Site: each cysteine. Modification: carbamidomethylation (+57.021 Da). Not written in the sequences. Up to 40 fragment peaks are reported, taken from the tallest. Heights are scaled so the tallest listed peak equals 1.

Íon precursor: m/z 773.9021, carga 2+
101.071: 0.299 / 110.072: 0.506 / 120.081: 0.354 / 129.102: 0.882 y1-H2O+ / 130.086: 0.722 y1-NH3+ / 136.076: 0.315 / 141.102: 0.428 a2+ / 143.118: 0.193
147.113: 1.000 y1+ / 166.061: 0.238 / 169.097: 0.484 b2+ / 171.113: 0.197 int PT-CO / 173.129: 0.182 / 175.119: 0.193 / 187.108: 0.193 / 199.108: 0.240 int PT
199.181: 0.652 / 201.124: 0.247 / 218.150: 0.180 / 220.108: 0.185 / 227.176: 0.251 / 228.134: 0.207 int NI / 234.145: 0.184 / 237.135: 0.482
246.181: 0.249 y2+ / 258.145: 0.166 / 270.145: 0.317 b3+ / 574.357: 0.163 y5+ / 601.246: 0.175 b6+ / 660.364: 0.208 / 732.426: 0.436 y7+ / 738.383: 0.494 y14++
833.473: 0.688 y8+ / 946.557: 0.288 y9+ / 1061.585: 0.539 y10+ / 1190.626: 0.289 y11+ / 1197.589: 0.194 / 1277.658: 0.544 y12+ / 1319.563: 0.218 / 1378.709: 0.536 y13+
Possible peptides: {"APTSEDLTSATNIVK": "confident, 99%"}
Mods: none
Calculated monoisotopic mass: 1545.7886 Da
Explained intensity: 62%
Backbone bonds with an ion: 11 of 14
Source protein: Alpha-2-macroglobulin (A2M, P01023)
Location: 1222-1236
Observed mass: 1545.790 Da

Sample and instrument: Sample from Homo sapiens. The method of fragmentation was HCD.